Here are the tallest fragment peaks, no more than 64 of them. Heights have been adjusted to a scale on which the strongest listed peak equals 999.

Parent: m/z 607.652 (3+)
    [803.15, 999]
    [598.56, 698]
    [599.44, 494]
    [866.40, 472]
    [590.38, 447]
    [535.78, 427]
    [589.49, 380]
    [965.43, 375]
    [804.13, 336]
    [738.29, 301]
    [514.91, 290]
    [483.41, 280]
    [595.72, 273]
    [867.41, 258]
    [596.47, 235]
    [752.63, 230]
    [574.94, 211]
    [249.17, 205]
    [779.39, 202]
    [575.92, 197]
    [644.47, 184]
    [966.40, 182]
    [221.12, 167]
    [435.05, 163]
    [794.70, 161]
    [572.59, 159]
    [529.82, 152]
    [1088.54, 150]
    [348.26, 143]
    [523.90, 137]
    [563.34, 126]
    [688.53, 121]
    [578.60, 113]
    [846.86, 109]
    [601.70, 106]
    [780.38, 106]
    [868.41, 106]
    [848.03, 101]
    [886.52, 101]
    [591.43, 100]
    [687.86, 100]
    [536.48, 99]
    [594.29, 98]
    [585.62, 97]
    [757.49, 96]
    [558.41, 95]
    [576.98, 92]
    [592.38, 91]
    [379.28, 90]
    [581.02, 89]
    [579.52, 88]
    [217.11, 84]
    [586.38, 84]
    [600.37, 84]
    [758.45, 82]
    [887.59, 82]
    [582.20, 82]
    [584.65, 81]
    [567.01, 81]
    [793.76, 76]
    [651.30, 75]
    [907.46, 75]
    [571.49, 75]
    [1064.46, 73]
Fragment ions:
| m/z | ion |
|---|---|
| 757.49 | y6 |
| 379.28 | y6++ |
| 886.52 | y7 +E |
| 687.86 | y11++ |
| 752.63 | y12++ +E |
| 803.15 | y13++ +T |
| 535.78 | y13+++ |
| 574.94 | b5 |
| 1064.46 | b9 |
| 589.49 | b10++ +I |
| 793.76 | y13-H2O++ |
| 601.70 | precursor-H2O+++ |
Assignment: SETEKQTMEIQQLKK (0.99)
Modified residues: none; Calculated mass: 1819.9350 Da; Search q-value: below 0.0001

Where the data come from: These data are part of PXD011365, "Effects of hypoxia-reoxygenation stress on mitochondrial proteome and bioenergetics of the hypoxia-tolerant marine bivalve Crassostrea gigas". Derived from Magallana gigas. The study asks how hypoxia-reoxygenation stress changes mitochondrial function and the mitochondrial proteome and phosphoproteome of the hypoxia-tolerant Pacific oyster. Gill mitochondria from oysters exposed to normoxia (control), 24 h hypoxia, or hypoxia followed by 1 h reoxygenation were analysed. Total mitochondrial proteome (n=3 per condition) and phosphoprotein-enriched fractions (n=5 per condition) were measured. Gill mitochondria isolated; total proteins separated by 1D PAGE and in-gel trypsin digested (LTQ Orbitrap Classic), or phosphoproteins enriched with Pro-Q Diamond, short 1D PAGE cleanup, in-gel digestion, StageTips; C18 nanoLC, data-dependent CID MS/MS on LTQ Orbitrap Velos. The protein sample was treated with trypsin for digestion. Fragment tolerance: 0.5 m/z.